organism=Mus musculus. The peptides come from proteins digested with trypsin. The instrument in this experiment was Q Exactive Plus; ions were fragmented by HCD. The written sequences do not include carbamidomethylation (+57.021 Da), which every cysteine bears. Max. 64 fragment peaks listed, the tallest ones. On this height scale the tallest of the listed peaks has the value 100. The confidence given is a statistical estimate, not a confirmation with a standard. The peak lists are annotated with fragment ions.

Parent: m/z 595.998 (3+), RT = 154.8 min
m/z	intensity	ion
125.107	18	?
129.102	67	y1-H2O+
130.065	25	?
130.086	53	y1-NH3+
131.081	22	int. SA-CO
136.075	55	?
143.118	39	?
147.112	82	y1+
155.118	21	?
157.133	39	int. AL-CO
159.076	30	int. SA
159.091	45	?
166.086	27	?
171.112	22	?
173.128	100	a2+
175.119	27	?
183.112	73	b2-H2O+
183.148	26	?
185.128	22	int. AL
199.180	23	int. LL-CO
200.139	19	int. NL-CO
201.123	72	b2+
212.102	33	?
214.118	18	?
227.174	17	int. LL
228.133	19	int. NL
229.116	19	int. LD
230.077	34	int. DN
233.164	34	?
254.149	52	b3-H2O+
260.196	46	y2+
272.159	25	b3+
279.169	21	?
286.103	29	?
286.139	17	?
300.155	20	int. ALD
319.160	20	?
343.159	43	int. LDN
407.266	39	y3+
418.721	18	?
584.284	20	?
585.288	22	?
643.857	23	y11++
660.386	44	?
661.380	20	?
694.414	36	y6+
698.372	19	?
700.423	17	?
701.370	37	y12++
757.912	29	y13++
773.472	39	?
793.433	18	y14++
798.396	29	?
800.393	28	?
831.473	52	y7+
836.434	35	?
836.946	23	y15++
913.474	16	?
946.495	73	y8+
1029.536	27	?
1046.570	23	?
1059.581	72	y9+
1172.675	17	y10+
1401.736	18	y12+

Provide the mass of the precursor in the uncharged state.
By the relation M = (m/z − 1.00728) × 3, M is 1784.972 Da.

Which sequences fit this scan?
LSALDNLLN(deam)HSSIFLK
Reliability: firm

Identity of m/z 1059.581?
That's y9+ at m/z 1059.581, in other words the last 9 residues (LNHSSIFLK), charge 1+.

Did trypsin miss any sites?
Zero missed sites.

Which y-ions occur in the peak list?
y1, y2, y3, y6, y7, y8, y9, y10, y11, y12, y13, y14 and y15.